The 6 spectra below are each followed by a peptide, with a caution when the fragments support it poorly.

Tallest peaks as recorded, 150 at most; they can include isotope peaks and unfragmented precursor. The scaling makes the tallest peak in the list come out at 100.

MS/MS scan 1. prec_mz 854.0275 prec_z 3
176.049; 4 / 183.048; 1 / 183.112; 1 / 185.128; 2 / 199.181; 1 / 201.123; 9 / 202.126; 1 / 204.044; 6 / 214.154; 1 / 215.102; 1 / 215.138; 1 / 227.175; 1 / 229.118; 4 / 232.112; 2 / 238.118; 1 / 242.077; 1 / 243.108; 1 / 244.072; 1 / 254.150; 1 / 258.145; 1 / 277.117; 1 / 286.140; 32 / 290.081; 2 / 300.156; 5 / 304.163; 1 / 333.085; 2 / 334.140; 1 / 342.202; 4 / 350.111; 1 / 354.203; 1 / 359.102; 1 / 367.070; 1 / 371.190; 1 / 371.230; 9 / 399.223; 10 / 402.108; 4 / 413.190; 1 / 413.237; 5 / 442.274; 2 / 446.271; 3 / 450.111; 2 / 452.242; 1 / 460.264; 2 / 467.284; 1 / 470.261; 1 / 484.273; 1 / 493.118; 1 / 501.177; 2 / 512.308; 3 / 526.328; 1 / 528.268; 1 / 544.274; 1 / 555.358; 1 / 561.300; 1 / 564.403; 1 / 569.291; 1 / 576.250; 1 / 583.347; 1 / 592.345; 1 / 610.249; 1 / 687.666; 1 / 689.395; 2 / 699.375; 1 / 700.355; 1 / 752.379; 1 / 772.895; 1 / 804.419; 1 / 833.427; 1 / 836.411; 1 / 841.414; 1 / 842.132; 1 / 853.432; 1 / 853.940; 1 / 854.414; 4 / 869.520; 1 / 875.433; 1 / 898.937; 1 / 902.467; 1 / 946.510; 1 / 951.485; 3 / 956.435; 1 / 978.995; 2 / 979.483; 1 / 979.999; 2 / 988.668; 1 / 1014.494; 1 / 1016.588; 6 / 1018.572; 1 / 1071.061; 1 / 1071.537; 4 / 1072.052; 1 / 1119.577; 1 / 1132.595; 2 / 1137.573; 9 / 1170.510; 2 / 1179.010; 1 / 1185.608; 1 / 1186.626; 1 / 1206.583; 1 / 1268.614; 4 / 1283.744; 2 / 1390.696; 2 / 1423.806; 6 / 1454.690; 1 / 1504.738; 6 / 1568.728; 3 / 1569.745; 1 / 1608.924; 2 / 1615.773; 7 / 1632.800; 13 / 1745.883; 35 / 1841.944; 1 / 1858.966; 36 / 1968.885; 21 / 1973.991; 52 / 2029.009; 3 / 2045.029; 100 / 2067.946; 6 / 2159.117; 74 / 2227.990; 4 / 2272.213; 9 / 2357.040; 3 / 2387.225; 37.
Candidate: (carb)-C(cam)EC(cam)VGDDINWMWFDKDGTLR (prob. 40%)
Ions assigned:
  446.271 y4+
  561.300 y5+
  689.395 y6+
  804.419 y7+
  951.485 y8+
  1137.573 y9+
  569.291 y9++
  1268.614 y10+
  1454.690 y11+
  1568.728 y12+
  841.414 y13++
  956.435 y15++
  1968.885 y16+
  2067.946 y17+
  2227.990 y18+
  2357.040 y19+
  1179.010 y19++
  204.044 b1+
  333.085 b2+
  493.118 b3+
  544.274 y5-NH3+
  1170.510 y19-NH3++
  176.049 a1+

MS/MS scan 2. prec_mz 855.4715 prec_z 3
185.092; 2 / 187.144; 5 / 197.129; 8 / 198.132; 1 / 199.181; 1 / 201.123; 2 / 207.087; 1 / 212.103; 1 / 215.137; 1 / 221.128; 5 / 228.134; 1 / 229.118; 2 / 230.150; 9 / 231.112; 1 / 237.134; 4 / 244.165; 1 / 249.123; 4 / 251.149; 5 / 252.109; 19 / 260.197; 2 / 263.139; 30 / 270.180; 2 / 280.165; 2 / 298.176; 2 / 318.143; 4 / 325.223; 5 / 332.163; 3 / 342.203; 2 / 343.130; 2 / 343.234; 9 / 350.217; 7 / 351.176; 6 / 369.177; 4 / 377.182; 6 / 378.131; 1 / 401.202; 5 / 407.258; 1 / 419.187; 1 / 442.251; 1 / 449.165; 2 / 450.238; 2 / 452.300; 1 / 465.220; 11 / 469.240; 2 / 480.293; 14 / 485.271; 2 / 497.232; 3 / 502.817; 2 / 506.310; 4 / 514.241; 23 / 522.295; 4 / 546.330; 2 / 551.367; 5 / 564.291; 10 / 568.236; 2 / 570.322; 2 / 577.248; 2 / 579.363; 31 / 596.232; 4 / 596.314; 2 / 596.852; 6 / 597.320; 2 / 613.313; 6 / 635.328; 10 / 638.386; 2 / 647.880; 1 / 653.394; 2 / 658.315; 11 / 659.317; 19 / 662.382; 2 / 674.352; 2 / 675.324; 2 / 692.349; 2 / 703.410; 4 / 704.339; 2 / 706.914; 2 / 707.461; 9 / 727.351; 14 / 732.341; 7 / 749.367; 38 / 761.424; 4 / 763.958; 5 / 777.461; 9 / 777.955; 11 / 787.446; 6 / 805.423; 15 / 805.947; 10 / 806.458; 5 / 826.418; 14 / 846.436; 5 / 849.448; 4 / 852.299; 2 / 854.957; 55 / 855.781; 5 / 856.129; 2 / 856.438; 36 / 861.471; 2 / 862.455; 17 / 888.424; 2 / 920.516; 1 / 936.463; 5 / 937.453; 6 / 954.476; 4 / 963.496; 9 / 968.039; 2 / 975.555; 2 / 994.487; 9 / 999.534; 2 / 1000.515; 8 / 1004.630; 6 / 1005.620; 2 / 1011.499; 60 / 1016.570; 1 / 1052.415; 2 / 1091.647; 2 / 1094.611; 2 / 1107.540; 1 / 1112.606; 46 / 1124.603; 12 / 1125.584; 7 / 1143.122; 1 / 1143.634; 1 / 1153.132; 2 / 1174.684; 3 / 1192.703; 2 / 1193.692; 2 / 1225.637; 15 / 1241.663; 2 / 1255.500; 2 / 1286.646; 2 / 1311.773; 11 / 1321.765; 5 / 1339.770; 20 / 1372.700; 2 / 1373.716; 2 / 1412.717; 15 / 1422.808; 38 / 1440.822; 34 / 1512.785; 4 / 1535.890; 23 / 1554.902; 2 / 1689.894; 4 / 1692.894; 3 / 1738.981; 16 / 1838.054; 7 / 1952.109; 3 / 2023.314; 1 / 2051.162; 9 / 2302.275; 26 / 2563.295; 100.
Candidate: TKLHVKPSISTFTLGQVNVHNPF (prob. 99%)
Theoretical neutral mass: 2563.3911 Da
Bonds covered: 18 of 22
From protein: Vitellogenin (NEMVEDRAFT_v1g205229, A7S177)
Residues whose order the peaks leave open: T1-K2, P7-I9, P22-F23
Ions assigned:
  263.139 y2+
  377.182 y3+
  514.241 y4+
  613.313 y5+
  727.351 y6+
  826.418 y7+
  954.476 y8+
  1011.499 y9+
  1124.603 y10+
  1225.637 y11+
  1372.700 y12+
  230.150 b2+
  343.234 b3+
  480.293 b4+
  579.363 b5+
  707.461 b6+
  1004.630 b9+
  502.817 b9++
  1091.647 b10+
  546.330 b10++
  1192.703 b11+
  596.852 b11++
  1339.770 b12+
  1440.822 b13+
  777.461 b14++
  1738.981 b16+
  1838.054 b17+
  1952.109 b18+
  2051.162 b19+
  1094.611 b20++
  2302.275 b21+
  937.453 y8-NH3+
  994.487 y9-NH3+
  1107.540 y10-NH3+
  325.223 b3-H2O+
  1174.684 b11-H2O+
  1321.765 b12-H2O+
  1422.808 b13-H2O+
  1535.890 b14-H2O+
  861.471 b16-NH3++
  968.039 b18-NH3++
  1143.122 b21-NH3++
  452.300 a4+
  551.367 a5+
  1311.773 a12+
  185.092 internal-PS
  187.144 internal-TL-CO
  197.129 internal-TL-H2O
  201.123 internal-SI
  212.103 internal-NP
  215.137 internal-TL
  221.128 internal-TF-CO
  228.134 internal-QV
  231.112 internal-TF-H2O
  237.134 internal-HV
  249.123 internal-TF
  251.149 internal-LH
  252.109 internal-HN
  280.165 internal-PSI-H2O
  298.176 internal-PSI
  350.217 internal-LHV
  351.176 internal-NVH
  465.220 internal-NVHN
  198.132 internal-TL-H2O 13C

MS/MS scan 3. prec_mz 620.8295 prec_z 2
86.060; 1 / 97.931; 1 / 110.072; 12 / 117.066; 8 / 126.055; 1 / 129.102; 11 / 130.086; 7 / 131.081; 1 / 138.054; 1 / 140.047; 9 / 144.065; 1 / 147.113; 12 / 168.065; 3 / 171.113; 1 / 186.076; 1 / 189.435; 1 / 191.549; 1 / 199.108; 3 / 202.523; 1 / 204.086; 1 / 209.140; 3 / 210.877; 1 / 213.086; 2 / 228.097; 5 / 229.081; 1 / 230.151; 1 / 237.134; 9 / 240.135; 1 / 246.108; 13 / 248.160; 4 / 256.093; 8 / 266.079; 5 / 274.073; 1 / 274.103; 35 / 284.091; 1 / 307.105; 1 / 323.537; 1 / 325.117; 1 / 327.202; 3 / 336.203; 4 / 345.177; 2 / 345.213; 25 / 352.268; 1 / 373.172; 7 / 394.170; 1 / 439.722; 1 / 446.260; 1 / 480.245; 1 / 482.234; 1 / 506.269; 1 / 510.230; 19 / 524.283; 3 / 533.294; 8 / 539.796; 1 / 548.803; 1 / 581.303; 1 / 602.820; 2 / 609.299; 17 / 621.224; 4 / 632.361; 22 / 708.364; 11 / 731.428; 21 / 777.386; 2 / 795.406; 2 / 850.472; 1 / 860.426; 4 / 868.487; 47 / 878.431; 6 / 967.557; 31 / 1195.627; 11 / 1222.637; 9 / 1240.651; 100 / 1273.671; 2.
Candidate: (cam)-SEVHVVSTPTK (prob. 65%); alternatively SE(cam)VHVVSTPTK (prob. 5%)
These differ only in where the modification sits.
Ions assigned, assuming the first:
  147.113 y1+
  248.160 y2+
  345.213 y3+
  446.260 y4+
  533.294 y5+
  632.361 y6+
  731.428 y7+
  868.487 y8+
  967.557 y9+
  548.803 y10++
  274.103 b2+
  373.172 b3+
  510.230 b4+
  609.299 b5+
  708.364 b6+
  795.406 b7+
  129.102 y1-H2O+
  130.086 y1-NH3+
  230.151 y2-H2O+
  327.202 y3-H2O+
  850.472 y8-H2O+
  539.796 y10-H2O++
  256.093 b2-H2O+
  777.386 b7-H2O+
  878.431 b8-H2O+
  439.722 b8-H2O++
  117.066 a1+
  246.108 a2+
  345.177 a3+
  482.234 a4+
  581.303 a5+
  1240.651 p+
  171.113 internal-TP-CO
  199.108 internal-TP
  209.140 internal-VH-CO
  237.134 internal-VH
  336.203 internal-VHV
  110.072 immonium H

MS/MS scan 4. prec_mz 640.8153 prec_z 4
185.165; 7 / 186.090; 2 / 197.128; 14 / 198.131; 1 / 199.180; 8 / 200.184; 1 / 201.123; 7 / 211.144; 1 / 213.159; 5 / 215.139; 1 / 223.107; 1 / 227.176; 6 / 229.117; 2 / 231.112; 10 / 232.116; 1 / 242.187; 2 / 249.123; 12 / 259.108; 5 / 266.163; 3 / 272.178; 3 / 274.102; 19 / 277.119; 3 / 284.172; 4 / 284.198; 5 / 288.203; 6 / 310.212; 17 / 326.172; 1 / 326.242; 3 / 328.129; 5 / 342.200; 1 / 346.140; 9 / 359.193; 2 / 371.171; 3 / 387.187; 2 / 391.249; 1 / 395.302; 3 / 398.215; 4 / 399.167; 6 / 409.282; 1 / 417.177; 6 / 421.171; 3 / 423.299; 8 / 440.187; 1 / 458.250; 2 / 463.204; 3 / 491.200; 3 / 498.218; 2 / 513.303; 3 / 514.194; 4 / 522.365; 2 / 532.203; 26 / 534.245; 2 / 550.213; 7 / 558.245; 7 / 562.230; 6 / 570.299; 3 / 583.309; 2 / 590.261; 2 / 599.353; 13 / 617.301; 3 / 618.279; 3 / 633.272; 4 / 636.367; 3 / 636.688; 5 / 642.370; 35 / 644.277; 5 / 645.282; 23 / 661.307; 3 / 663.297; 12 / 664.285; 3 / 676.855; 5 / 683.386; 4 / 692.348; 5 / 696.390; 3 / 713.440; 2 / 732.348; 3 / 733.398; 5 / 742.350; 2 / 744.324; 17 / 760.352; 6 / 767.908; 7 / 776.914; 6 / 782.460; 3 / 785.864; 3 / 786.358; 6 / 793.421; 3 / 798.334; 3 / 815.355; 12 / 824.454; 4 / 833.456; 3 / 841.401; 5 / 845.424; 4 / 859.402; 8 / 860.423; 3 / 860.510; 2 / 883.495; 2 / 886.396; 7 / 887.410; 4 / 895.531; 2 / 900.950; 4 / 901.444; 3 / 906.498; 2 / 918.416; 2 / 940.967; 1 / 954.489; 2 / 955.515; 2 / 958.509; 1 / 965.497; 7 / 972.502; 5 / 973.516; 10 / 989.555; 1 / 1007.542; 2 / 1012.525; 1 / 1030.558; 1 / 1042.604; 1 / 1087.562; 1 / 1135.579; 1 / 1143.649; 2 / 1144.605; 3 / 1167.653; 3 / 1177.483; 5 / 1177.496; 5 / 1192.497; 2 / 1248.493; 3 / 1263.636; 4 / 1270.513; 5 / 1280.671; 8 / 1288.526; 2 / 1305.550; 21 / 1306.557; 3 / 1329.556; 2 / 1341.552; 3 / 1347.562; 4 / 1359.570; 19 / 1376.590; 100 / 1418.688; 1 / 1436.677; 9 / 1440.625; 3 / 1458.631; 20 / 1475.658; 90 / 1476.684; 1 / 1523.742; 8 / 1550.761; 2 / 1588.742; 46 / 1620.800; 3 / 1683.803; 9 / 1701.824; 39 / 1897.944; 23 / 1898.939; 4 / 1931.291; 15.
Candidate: EFSADIPVLIVAQN(-nh3)GHAAWC(cam)NHK (prob. 55%); alternatively EFSADIPVLIVAQ(-nh3)NGHAAWC(cam)NHK (prob. 15%)
These differ only in where the modification sits.
Ions assigned, assuming the first:
  284.172 y2+
  398.215 y3+
  558.245 y4+
  744.324 y5+
  815.355 y6+
  886.396 y7+
  1177.496 y10+
  1305.550 y11+
  1376.590 y12+
  1475.658 y13+
  1588.742 y14+
  1701.824 y15+
  900.950 y16++
  1897.944 y17+
  277.119 b2+
  550.213 b5+
  663.297 b6+
  760.352 b7+
  972.502 b9+
  266.163 y2-H2O+
  798.334 y6-NH3+
  1288.526 y11-NH3+
  1359.570 y12-NH3+
  1458.631 y13-NH3+
  786.358 y14-NH3++
  940.967 y17-NH3++
  259.108 b2-H2O+
  346.140 b3-H2O+
  417.177 b4-H2O+
  532.203 b5-H2O+
  645.282 b6-H2O+
  841.401 b8-H2O+
  954.489 b9-H2O+
  249.123 a2+
  185.165 internal-VL-CO
  197.128 internal-PV
  199.180 internal-LI-CO
  201.123 internal-DI-CO
  211.144 internal-IP
  213.159 internal-VL
  227.176 internal-LI
  229.117 internal-DI
  274.102 internal-SAD
  284.198 internal-IVA
  310.212 internal-IPV
  326.172 internal-DIP
  326.242 internal-VLI
  387.187 internal-SADI
  421.171 internal-FSAD
  423.299 internal-IPVL
  522.365 internal-PVLIV
  198.131 internal-PV 13C
  200.184 internal-LI-CO 13C
  1306.557 y11+ 13C
  1898.939 y17+ 13C

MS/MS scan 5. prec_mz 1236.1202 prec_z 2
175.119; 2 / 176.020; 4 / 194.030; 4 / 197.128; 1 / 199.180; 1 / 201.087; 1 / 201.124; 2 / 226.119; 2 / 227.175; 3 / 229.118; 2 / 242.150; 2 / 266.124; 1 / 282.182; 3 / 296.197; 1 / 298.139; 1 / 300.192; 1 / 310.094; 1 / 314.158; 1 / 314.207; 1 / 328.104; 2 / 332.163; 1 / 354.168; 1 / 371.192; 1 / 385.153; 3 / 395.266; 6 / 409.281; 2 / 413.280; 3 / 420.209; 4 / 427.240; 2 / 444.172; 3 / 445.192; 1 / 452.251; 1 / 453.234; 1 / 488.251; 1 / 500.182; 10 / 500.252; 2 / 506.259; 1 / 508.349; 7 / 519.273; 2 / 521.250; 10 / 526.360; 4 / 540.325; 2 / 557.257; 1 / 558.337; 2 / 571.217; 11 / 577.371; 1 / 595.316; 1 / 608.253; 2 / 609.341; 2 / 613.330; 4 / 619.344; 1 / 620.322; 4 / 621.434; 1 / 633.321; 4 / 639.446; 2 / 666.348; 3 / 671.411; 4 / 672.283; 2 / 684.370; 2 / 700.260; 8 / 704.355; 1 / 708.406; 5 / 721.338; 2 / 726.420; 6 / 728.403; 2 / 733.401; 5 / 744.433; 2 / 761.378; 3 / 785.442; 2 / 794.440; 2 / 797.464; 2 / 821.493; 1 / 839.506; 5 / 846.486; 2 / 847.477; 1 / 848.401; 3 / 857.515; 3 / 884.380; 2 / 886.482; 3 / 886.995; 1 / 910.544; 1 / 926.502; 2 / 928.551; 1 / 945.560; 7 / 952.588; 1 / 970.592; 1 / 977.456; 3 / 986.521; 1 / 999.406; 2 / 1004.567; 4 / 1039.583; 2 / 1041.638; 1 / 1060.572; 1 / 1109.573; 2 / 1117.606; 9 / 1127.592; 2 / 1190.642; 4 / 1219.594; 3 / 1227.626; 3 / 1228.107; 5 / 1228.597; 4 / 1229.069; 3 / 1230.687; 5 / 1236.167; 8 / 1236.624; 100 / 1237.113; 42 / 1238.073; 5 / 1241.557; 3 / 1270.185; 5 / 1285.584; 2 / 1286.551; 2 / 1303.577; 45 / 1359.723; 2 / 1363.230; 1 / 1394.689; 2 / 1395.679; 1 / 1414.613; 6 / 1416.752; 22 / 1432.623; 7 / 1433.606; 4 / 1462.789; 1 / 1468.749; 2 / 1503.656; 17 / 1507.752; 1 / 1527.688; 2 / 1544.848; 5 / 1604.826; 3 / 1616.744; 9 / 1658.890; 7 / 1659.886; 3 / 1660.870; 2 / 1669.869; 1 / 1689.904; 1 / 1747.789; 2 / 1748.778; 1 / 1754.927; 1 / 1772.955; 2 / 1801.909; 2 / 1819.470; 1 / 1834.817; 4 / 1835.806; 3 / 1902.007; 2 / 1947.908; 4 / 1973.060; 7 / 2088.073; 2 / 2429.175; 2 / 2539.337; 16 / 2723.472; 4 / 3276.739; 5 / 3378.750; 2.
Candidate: C(cam)LQ(-nh3)DAEINKGEIGDVLLVGGMTR (prob. 75%)
Ions assigned:
  175.119 y1+
  521.250 y5+
  620.322 y6+
  733.401 y7+
  846.486 y8+
  945.560 y9+
  1060.572 y10+
  1117.606 y11+
  1230.687 y12+
  1359.723 y13+
  1416.752 y14+
  1544.848 y15+
  1658.890 y16+
  886.482 y17++
  986.521 y19++
  385.153 b3+
  500.182 b4+
  571.217 b5+
  700.260 b6+
  1241.557 b11+
  1754.927 y17-NH3+
  1659.886 y16+ 13C

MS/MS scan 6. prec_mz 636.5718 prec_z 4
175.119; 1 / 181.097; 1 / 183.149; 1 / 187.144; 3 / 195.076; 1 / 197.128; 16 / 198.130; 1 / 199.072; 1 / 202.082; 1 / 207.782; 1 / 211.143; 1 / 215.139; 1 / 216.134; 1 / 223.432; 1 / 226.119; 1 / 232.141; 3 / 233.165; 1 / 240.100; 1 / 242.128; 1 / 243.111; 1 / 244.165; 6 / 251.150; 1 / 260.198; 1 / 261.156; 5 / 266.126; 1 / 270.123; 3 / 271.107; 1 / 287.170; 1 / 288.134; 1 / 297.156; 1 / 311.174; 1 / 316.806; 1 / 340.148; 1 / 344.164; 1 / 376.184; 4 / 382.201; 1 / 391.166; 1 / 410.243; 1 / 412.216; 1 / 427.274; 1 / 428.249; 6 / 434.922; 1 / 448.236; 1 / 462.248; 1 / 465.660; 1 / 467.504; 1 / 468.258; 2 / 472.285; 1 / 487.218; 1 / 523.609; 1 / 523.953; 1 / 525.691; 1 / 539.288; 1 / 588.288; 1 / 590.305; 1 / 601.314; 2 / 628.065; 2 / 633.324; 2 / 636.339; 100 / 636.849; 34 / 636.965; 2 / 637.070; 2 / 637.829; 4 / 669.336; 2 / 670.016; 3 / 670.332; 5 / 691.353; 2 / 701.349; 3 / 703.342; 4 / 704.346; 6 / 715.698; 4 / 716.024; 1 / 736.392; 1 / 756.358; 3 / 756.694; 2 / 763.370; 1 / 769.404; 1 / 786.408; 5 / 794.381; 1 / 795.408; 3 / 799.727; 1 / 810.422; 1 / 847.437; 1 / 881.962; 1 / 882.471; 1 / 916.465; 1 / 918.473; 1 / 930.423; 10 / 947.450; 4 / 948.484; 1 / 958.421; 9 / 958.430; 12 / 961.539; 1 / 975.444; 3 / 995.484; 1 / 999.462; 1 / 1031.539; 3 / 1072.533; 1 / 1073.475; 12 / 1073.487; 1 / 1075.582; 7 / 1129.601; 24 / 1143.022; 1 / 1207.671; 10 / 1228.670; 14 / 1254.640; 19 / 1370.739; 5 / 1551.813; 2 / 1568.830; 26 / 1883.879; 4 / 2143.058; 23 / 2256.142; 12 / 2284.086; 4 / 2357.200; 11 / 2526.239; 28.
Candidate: WTIHQDH(cam)PTYPGHARPFANIK (prob. 65%); alternatively WTIH(cam)QDHPTYPGHARPFANIK (prob. 5%)
These differ only in where the modification sits.
Ions assigned, assuming the first:
  260.198 y2+
  1207.671 y11+
  1370.739 y12+
  736.392 y13++
  1568.830 y14+
  523.609 y14+++
  881.962 y15++
  669.336 y17+++
  2143.058 y18+
  2256.142 y19+
  2357.200 y20+
  786.408 y20+++
  288.134 b2+
  975.444 b7+
  2284.086 b19+
  799.727 b20+++
  428.249 y4-NH3+
  1551.813 y14-NH3+
  270.123 b2-H2O+
  958.421 b7-NH3+
  947.450 a7+
  266.126 internal-GHA
  882.471 y15++ 13C

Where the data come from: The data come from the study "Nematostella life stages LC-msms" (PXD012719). The analysed material came from Nematostella vectensis. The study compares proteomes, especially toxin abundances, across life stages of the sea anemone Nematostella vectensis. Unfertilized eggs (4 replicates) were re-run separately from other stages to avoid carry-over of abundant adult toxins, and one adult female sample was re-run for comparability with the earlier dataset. Eggs dejellied with cysteine; lysis in 8 M urea/ammonium bicarbonate, DTT/iodoacetamide, trypsin digestion, C18 StageTip desalting; nanoUHPLC 180-min gradient on 50 cm PepMap C18, Q Exactive Plus, data-dependent top-15 HCD. Cleaved with trypsin. Fragment m/z values are singly charged equivalents where a charge could be assigned, and as recorded otherwise.